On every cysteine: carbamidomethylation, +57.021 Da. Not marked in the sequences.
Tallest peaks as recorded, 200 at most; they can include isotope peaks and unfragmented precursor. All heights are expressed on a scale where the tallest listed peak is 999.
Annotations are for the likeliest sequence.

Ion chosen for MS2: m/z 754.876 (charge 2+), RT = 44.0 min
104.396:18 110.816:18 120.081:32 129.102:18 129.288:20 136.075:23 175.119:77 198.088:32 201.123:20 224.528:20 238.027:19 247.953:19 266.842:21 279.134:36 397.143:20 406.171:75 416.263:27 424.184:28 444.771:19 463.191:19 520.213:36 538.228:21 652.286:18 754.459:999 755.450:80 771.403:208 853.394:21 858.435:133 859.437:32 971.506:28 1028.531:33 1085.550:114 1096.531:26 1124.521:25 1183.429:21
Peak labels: 175.119 (y1); 416.263 (y3); 771.403 (y6); 858.435 (y7); 971.506 (y8); 1028.531 (y9); 1085.550 (y10); 424.184 (b5); 538.228 (b7); 406.171 (b5-H2O); 463.191 (b6-H2O); 520.213 (b7-H2O); 201.123 (int(LS)); 859.437 (y7 13C)
Sequence: [Gln->pyro-Glu]-QPGGTGGLSPEELQR - 99%
PTMs: cyclisation to pyroglutamate on the N-terminus | Molecular formula: C63H101N19O24 | Monoisotopic mass: 1507.7267 Da | Explained intensity: 36% | Bonds covered: 7 of 14 | Protein: Coupling of ubiquitin conjugation to ER degradation protein 1 (SMACR_00879, A0A8S8ZJG1) | Taxon: Sordaria macrospora | Observed mass: 1507.737 Da

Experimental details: The biological source of the sample is Sordaria macrospora. Recorded for this sample: genotype: wild type; medium: SWG medium. enzyme=trypsin. The mass spectrometer used was Q Exactive HF, with HCD as the fragmentation method.